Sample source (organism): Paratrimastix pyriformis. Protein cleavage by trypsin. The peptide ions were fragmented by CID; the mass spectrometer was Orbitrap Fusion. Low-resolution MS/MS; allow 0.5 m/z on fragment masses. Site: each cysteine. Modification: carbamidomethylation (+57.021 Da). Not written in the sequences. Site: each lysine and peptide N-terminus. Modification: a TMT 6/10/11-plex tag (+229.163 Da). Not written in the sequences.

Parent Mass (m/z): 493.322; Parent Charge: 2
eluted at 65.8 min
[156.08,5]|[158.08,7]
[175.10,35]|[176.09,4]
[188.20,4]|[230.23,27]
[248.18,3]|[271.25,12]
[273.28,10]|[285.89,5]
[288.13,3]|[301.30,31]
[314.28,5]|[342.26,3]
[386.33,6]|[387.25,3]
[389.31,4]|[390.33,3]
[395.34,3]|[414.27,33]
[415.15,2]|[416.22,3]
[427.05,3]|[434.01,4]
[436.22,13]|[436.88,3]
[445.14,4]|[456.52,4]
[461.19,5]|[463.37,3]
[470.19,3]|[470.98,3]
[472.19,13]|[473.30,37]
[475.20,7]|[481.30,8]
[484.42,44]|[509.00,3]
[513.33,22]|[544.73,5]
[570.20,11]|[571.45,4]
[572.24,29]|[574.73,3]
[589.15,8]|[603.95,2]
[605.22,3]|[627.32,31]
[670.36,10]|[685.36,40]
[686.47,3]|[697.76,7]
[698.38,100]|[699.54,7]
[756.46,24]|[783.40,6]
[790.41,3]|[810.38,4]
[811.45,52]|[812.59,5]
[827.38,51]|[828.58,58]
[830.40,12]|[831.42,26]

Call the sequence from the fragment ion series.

Given a precursor m/z of 493.322 and a charge of 2+, the neutral mass equals 984.629 Da.

y series, reading in from the C-terminus, initial value water plus a proton (19.018):
y1 175.10: +156.08 = R
y2 288.13: +113.03 = L/I
y(n) 416.22: +128.09 = a gap that may be Q, or A + G (this step gives no order)
y(n) 473.30: +57.08 = G
y(n) 572.24: +98.94 = V
y(n) 685.36: +113.12 = L/I
From the final y ion to the whole peptide (MH+): 300.28 = A with the terminal +229.16

The b-ion series, read from the N-terminus, with a start of 1.007 (one proton):
b1 301.30: +300.29 = A with the terminal +229.16
b2 414.27: +112.97 = L/I
b3 513.33: +99.06 = V
b4 570.20: +56.87 = G
b5 627.32: +57.12 = G
b6 698.38: +71.06 = A
b7 811.45: +113.07 = L/I
Spacing between the final b ion and MH+ minus water: 156.18 = R

Match = ALVGGAIR, mass (calc.) = 984.628 Da. These steps cannot tell L from I.

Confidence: 99%
Identified fragments: 158.08 is y1-NH3, 175.10 is y1, 273.28 is a1, 288.13 is y2, 301.30 is b1, 342.26 is y3-NH3, 386.33 is a2, 414.27 is b2, 415.15 is b2 isotope, 416.22 is y4, 473.30 is y5, 484.42 is precursor-H2O++, 513.33 is b3, 570.20 is b4, 572.24 is y6, 627.32 is b5, 670.36 is a6, 685.36 is y7, 686.47 is y7 isotope, 698.38 is b6, 699.54 is b6 isotope, 811.45 is b7, 812.59 is b7 isotope